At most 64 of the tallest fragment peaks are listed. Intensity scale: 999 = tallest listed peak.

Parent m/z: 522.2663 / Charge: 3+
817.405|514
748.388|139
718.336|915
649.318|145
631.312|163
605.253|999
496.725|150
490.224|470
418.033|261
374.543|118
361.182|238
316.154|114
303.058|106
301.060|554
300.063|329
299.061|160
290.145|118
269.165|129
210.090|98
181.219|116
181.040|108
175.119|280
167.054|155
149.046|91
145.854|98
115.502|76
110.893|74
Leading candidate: LSDVSFVVLDEADR
Certainty: 99%
Alternatives: none in contention
Modified residues: none
Molecular formula: C68H109N17O25
Monoisotopic mass: 1563.7781 Da
Error: -0.6 ppm
Cleavages seen: 9 of 13
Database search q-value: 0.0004
Order not shown by the fragments: L1-D3, V4-F6
Fragment matches: 175.119 -> y1 | 290.145 -> y2 | 316.154 -> b3 | 361.182 -> y3 | 490.224 -> y4 | 605.253 -> y5 | 631.312 -> b6-H2O | 649.318 -> b6 | 718.336 -> y6 | 748.388 -> b7 | 817.405 -> y7

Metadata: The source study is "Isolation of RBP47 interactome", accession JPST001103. This sample is of Arabidopsis thaliana origin. Sample details: material: leaf; extract: anti-GFP immunoprecipitate, on-bead tryptic digest. Proteins were proteolysed with trypsin. The instrument in this experiment was LTQ Orbitrap.